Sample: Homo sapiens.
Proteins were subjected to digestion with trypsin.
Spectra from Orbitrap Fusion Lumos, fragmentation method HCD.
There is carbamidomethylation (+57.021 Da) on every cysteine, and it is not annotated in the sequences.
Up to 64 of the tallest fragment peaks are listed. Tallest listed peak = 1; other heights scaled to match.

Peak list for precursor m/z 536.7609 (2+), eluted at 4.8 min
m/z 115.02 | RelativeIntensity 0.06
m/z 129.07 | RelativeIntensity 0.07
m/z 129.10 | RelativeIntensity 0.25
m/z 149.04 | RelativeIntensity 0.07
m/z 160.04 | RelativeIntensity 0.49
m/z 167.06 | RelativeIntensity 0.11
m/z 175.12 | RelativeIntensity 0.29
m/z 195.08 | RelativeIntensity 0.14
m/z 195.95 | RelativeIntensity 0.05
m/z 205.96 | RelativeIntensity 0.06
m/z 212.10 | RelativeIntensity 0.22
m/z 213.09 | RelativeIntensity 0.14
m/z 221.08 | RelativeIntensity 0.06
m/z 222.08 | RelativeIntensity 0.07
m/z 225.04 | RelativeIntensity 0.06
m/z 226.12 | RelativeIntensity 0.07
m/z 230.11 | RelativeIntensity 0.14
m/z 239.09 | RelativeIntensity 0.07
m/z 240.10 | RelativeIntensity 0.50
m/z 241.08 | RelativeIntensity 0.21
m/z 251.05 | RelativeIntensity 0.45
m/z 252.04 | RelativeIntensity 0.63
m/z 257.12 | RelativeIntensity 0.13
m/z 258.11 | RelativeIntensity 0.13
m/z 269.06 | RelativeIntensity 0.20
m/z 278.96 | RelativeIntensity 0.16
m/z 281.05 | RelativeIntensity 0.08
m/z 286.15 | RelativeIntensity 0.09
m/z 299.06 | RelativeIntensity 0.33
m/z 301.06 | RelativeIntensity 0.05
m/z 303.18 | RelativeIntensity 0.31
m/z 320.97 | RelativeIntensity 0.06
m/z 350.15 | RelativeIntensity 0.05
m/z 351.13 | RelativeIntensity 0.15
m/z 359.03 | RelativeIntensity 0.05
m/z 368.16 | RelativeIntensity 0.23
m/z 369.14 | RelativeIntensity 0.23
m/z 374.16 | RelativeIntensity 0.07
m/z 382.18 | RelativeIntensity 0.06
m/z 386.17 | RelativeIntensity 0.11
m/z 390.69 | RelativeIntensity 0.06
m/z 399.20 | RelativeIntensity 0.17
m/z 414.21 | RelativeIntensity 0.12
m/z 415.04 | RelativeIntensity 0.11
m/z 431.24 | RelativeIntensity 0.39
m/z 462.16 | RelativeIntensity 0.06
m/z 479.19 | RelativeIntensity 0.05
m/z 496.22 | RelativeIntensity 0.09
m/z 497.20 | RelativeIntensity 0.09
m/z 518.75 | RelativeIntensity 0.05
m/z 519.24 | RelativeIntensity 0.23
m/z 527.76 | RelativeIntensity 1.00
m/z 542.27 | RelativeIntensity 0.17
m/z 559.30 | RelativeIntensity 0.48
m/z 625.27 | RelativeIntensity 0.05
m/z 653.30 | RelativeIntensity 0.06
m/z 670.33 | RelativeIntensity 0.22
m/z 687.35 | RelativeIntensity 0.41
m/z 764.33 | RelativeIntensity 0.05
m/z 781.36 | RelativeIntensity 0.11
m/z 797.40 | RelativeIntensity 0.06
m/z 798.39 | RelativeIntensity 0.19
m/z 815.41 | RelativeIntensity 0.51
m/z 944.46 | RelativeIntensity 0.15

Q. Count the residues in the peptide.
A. The peptide is 8 residues long.

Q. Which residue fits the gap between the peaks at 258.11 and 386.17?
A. The gap is 128.06, which matches glutamine (Q), residue mass 128.06.

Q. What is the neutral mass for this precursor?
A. With 1.00728 as the proton mass, (m/z − 1.00728) × 2 = 1071.507 Da.

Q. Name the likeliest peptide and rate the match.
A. QEQQQQQR (prob. 99%)

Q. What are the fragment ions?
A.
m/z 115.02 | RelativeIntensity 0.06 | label none
m/z 129.07 | RelativeIntensity 0.07 | label none
m/z 129.10 | RelativeIntensity 0.25 | label none
m/z 149.04 | RelativeIntensity 0.07 | label none
m/z 160.04 | RelativeIntensity 0.49 | label none
m/z 167.06 | RelativeIntensity 0.11 | label none
m/z 175.12 | RelativeIntensity 0.29 | label y1
m/z 195.08 | RelativeIntensity 0.14 | label none
m/z 195.95 | RelativeIntensity 0.05 | label none
m/z 205.96 | RelativeIntensity 0.06 | label none
m/z 212.10 | RelativeIntensity 0.22 | label none
m/z 213.09 | RelativeIntensity 0.14 | label none
m/z 221.08 | RelativeIntensity 0.06 | label none
m/z 222.08 | RelativeIntensity 0.07 | label none
m/z 225.04 | RelativeIntensity 0.06 | label none
m/z 226.12 | RelativeIntensity 0.07 | label none
m/z 230.11 | RelativeIntensity 0.14 | label a2
m/z 239.09 | RelativeIntensity 0.07 | label none
m/z 240.10 | RelativeIntensity 0.50 | label b2-H2O
m/z 241.08 | RelativeIntensity 0.21 | label b2-NH3
m/z 251.05 | RelativeIntensity 0.45 | label none
m/z 252.04 | RelativeIntensity 0.63 | label none
m/z 257.12 | RelativeIntensity 0.13 | label int(QQ)
m/z 258.11 | RelativeIntensity 0.13 | label b2
m/z 269.06 | RelativeIntensity 0.20 | label none
m/z 278.96 | RelativeIntensity 0.16 | label none
m/z 281.05 | RelativeIntensity 0.08 | label none
m/z 286.15 | RelativeIntensity 0.09 | label y2-NH3
m/z 299.06 | RelativeIntensity 0.33 | label none
m/z 301.06 | RelativeIntensity 0.05 | label none
m/z 303.18 | RelativeIntensity 0.31 | label y2
m/z 320.97 | RelativeIntensity 0.06 | label none
m/z 350.15 | RelativeIntensity 0.05 | label none
m/z 351.13 | RelativeIntensity 0.15 | label none
m/z 359.03 | RelativeIntensity 0.05 | label none
m/z 368.16 | RelativeIntensity 0.23 | label b3-H2O
m/z 369.14 | RelativeIntensity 0.23 | label b3-NH3
m/z 374.16 | RelativeIntensity 0.07 | label none
m/z 382.18 | RelativeIntensity 0.06 | label none
m/z 386.17 | RelativeIntensity 0.11 | label b3
m/z 390.69 | RelativeIntensity 0.06 | label none
m/z 399.20 | RelativeIntensity 0.17 | label none
m/z 414.21 | RelativeIntensity 0.12 | label y3-NH3
m/z 415.04 | RelativeIntensity 0.11 | label none
m/z 431.24 | RelativeIntensity 0.39 | label y3
m/z 462.16 | RelativeIntensity 0.06 | label none
m/z 479.19 | RelativeIntensity 0.05 | label none
m/z 496.22 | RelativeIntensity 0.09 | label b4-H2O
m/z 497.20 | RelativeIntensity 0.09 | label b4-NH3
m/z 518.75 | RelativeIntensity 0.05 | label none
m/z 519.24 | RelativeIntensity 0.23 | label none
m/z 527.76 | RelativeIntensity 1.00 | label parent-H2O++
m/z 542.27 | RelativeIntensity 0.17 | label y4-NH3
m/z 559.30 | RelativeIntensity 0.48 | label y4
m/z 625.27 | RelativeIntensity 0.05 | label none
m/z 653.30 | RelativeIntensity 0.06 | label none
m/z 670.33 | RelativeIntensity 0.22 | label y5-NH3
m/z 687.35 | RelativeIntensity 0.41 | label y5
m/z 764.33 | RelativeIntensity 0.05 | label none
m/z 781.36 | RelativeIntensity 0.11 | label none
m/z 797.40 | RelativeIntensity 0.06 | label none
m/z 798.39 | RelativeIntensity 0.19 | label y6-NH3
m/z 815.41 | RelativeIntensity 0.51 | label y6
m/z 944.46 | RelativeIntensity 0.15 | label y7

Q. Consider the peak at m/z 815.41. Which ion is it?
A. Ion: y6. m/z: 815.41. Corresponds to the last 6 residues (QQQQQR), charge 1+.

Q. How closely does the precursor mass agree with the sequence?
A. Expected m/z 536.7601; deviation +1.4 ppm.